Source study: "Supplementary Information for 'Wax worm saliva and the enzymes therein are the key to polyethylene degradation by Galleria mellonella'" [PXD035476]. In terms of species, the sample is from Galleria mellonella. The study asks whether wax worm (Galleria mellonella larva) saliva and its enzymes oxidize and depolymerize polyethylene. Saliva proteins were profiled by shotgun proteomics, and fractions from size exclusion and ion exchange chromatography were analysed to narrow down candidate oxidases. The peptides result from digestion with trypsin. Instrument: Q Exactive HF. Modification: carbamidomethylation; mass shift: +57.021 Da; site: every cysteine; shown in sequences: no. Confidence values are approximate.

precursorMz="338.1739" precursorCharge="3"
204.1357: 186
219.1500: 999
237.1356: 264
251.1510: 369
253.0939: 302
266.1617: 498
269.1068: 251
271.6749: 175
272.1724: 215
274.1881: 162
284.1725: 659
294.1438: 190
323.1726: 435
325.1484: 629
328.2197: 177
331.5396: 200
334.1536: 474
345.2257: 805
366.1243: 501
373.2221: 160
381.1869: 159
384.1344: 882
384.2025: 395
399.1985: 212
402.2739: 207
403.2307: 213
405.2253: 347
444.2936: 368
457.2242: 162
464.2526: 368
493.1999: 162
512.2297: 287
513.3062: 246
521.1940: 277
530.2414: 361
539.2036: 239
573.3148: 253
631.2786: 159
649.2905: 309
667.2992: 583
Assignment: VFVHMDHK
How sure: 0.99
Mods: none | Theoretical neutral mass: 1011.4960 Da | Bonds covered: 5 of 7 | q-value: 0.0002 | Stretches of unproven order: F2-V3, H7-K8
Assignments: 219.1500 a2; 266.1617 y2-H2O; 284.1725 y2; 325.1484 y5-H2O 2+; 334.1536 y5 2+; 381.1869 y3-H2O; 384.1344 internal HMD; 384.2025 internal FVH; 399.1985 y3; 457.2242 y7 2+; 512.2297 y4-H2O; 521.1940 internal HMDH; 530.2414 y4; 649.2905 y5-H2O; 667.2992 y5